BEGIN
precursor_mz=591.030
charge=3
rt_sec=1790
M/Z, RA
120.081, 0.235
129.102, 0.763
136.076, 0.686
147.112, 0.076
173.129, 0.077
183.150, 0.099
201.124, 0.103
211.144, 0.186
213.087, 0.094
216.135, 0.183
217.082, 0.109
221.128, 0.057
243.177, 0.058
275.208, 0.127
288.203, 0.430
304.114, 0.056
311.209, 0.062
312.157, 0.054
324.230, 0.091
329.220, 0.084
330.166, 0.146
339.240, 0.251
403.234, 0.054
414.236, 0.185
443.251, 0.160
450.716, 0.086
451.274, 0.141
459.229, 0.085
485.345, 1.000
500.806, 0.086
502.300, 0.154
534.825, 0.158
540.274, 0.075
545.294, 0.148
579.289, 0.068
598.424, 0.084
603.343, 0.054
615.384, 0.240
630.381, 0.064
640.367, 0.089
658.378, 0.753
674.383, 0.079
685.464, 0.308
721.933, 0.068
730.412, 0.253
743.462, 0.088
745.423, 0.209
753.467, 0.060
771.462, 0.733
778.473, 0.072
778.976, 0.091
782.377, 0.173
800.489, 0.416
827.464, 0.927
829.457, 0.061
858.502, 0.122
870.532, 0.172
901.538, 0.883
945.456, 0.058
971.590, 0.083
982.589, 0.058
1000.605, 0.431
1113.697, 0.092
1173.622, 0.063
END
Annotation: 147.112 y1+ | 275.208 y2+ | 485.345 y4+ | 243.177 y4++ | 598.424 y5+ | 685.464 y6+ | 800.489 y7+ | 901.538 y8+ | 451.274 y8++ | 1000.605 y9+ | 500.806 y9++ | 1113.697 y10+ | 721.933 y13++ | 778.473 y14++ | 216.135 b2+ | 329.220 b3+ | 545.294 b5+ | 658.378 b6+ | 771.462 b7+ | 870.532 b8+ | 129.102 y1-H2O+ | 982.589 y9-H2O+ | 311.209 b3-H2O+ | 640.367 b6-H2O+ | 630.381 a6+ | 173.129 LS-CO internal | 183.150 IP-CO internal | 201.124 LS internal | 211.144 IP internal | 217.082 SE internal | 304.114 TDS internal | 312.157 LSE-H2O internal | 324.230 IPL internal | 330.166 LSE internal | 339.240 PLK internal | 443.251 LSEL internal | 778.976 y14++ iso1
Proposed sequence: SKLSELIVTDSIPLKK
Match confidence: 90%
Other contenders: none
PTMs: none
Bond coverage: 12 of 15
Protein: ribose-phosphate diphosphokinase (Celly_1774, F0RBH5)
Protein positions: 265-280
Precursor neutral mass: 1770.068 Da
Order not fixed by the main ion series: S1-K2, S4-E5, P13-L14
Likely interfering peptide: FTKYQNYPDIVDLR (3+), giving 288.203 y2+ | 403.234 y3+ | 502.300 y4+ | 615.384 y5+ | 730.412 y6+ | 827.464 y7+

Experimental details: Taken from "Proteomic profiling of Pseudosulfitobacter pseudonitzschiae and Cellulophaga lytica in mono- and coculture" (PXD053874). The study covers Cellulophaga lytica and Pseudosulfitobacter pseudonitzschiae. The enzyme used for digestion was trypsin. Spectra were acquired by HCD fragmentation; the instrument was Orbitrap Exploris 480.